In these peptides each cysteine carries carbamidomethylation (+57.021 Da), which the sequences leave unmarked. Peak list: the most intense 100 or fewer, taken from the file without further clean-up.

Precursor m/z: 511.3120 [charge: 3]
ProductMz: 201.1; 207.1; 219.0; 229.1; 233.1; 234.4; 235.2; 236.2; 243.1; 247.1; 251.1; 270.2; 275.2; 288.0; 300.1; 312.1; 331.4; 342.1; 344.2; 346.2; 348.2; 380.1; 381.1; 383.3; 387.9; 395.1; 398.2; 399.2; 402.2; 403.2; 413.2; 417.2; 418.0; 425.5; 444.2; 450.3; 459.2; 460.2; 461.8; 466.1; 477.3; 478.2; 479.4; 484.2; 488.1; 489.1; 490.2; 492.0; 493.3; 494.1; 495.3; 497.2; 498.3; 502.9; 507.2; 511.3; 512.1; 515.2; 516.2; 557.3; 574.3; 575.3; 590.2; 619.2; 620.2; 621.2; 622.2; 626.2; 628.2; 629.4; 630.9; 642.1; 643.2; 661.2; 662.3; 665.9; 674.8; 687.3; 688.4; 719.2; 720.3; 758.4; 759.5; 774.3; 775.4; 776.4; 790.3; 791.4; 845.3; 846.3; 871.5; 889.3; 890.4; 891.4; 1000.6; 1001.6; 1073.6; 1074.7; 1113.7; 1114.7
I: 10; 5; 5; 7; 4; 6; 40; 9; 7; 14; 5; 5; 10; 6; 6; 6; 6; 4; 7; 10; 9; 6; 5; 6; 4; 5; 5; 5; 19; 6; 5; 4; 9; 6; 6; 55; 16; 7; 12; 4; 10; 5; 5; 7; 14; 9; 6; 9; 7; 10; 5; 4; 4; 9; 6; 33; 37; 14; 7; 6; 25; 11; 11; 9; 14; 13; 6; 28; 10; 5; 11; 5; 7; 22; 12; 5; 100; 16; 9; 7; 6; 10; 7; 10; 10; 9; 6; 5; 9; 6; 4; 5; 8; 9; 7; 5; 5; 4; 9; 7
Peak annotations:
  275.2 y2 +KK
  346.2 y3 +A
  459.2 y4 +L
  574.3 y5 +D
  687.3 y6 +L
  758.4 y7 +A
  871.5 y8 +L
  1000.6 y9 +E
  1113.7 y10 +L
  626.2 y11++ +H
  674.8 y12++ +P
  450.3 y12+++
  661.2 b6
  774.3 b7 +L
  845.3 b8 +A
  1073.6 b10 +LD
  575.3 y5 isotope
  662.3 b6 isotope
  688.4 y6 isotope
  759.5 y7 isotope
  1001.6 y9 isotope
  1074.7 b10 isotope
  1114.7 y10 isotope
Peptide: ALPHLELALDLAKK
Confidence: almost certain, 99%
Runners-up: none
PTMs: none
Chemical formula: C71H122N18O19
Precursor error: +0.5 ppm
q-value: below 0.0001
Protein's organism: Bacillus subtilis
Residues the ladder does not order: A1-L2

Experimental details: The biological material was derived from Bacillus subtilis subsp. subtilis NCIB 3610 = ATCC 6051 = DSM 10. The sample: strain: NCIB 3610; material: pellicle biofilm cells; time: 32 h. Digestion enzyme: trypsin. Dissociation method: HCD. Expect fragment mass errors of up to 0.5 m/z.